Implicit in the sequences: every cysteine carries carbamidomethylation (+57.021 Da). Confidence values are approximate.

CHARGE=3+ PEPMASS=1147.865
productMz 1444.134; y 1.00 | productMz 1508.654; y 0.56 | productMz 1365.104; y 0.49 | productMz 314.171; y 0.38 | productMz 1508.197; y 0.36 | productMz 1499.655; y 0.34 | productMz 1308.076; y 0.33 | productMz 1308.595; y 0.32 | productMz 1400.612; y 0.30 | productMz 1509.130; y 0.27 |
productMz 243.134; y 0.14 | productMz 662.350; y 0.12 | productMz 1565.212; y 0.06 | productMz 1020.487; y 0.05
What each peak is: 662.350 -> y6, 1020.487 -> y18(2+), 1308.076 -> y24(2+), 1365.104 -> y25(2+), 1400.612 -> y26(2+), 1444.134 -> y27(2+), 1508.197 -> y28(2+), 243.134 -> b2, 314.171 -> b3, 1499.655 -> y28-NH3(2+)
Candidate: ELALQSANGSNSDDDRASMQQEFTALSGELTR
Probability: 0.90
Molecular formula: C139H225N43O57S; Monoisotopic mass: 3440.5750 Da; Backbone bonds with an ion: 9 of 31; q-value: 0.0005; Protein match: Flagellin (fliC, Q88ES5); Position in protein: 94-125; Taxon: Pseudomonas putida; Order not fixed by the main ion series: E1-L2, G9-D14, D15-L26, S27-R32

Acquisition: The sample was taken from Pseudomonas putida KT2440. Sample details: strain: PaW85 (KT2440 isogenic); material: whole cells; genotype: truA deletion; medium: M9 glucose + casamino acids; time: mid-log phase. Cleaved with trypsin. These spectra were measured on LTQ Orbitrap XL.